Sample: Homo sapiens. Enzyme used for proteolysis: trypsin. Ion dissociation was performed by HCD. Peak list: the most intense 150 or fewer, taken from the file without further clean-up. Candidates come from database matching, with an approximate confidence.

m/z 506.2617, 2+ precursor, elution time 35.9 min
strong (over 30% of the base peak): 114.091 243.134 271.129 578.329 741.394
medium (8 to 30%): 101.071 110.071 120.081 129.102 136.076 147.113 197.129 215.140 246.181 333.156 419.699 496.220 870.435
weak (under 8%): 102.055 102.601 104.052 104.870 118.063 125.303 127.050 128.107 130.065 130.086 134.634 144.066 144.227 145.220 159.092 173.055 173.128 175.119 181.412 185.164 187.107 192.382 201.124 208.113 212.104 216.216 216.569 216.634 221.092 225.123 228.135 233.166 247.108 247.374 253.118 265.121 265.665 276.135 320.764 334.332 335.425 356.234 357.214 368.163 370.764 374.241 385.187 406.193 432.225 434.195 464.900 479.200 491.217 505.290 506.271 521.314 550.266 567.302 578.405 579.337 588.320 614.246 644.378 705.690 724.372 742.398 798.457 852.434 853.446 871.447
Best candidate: [Acetyl]-VEYGFQVK
Match probability: 99%
Calculated mass: 1010.5073 Da
Error: +1.5 ppm
Intensity explained: 72%
Cleavages seen: 7 of 7
Precursor neutral mass: 1010.509 Da
Order not shown by the fragments: none
Annotated peaks: a1 (114.09) | y6 (741.39) | a2 (243.13) | b2 (271.13) | y5 (578.33) | y7 (870.44) | Imm-F (120.08) | y1 (147.11) | Imm-Y (136.08) | int(GFQ) (333.16) | y1-H2O (129.10) | int(YGFQ) (496.22) | y2 (246.18) | Imm-Q (101.07) | y6 M+1 (742.40) | y7-H2O (852.43) | y1-NH3 (130.09) | y3 (374.24) | y4 (521.31) | y3-NH3 (357.21) | Imm-E (102.06) | int(YGF) (368.16) | b2-H2O (253.12) | int(QV) (228.14) | int(FQ) (276.14) | y6-NH3 (724.37) | y5 M+1 (579.34) | int(GFQV) (432.23) | b4 (491.22) | b3 (434.20) | int(YG) (221.09) | a3 (406.19)